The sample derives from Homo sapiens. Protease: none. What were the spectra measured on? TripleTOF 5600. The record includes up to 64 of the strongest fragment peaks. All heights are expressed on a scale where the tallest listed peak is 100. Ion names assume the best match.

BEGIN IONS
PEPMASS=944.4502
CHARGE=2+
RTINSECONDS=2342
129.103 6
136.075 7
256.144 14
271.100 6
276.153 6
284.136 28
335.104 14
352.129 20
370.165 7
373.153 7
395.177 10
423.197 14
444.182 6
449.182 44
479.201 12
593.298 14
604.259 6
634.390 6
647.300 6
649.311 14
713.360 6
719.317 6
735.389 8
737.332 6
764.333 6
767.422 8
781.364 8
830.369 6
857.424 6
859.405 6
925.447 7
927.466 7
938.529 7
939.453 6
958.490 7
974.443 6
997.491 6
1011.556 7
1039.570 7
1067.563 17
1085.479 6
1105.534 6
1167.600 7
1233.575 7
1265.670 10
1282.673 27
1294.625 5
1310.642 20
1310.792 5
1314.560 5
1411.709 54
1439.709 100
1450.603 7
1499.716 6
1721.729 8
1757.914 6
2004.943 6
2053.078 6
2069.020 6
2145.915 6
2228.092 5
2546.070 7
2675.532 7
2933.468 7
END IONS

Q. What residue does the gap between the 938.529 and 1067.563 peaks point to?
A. The two peaks differ by 129.034; this matches glutamate (E), residue mass 129.043.

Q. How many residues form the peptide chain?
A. It has 15 residues.

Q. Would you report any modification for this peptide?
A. Yes. Mods: oxidation on M15.

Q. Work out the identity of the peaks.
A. y2 +WM(ox) (352.129), y3 +P (449.182), y5 +WE (764.333), y11 (1450.603), b8 (938.529), b9 +E (1067.563), b11 +GW (1310.642), b12 +E (1439.709), y12-CH4SO (1499.716), y13-NH3++ (830.369), b6-NH3 (634.390), b7-NH3 (735.389), b11-NH3++ (647.300), a9 (1039.570), a11 (1282.673), a12 (1411.709), WEG internal (373.153)

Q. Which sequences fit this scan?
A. PNILGRTWEGWEPWM(ox)
Chance of being right: 90%
Other candidates: PNILGRTWEGWEPW(ox)M (confidence 5%)
Positional isomers that this scan does not fully resolve.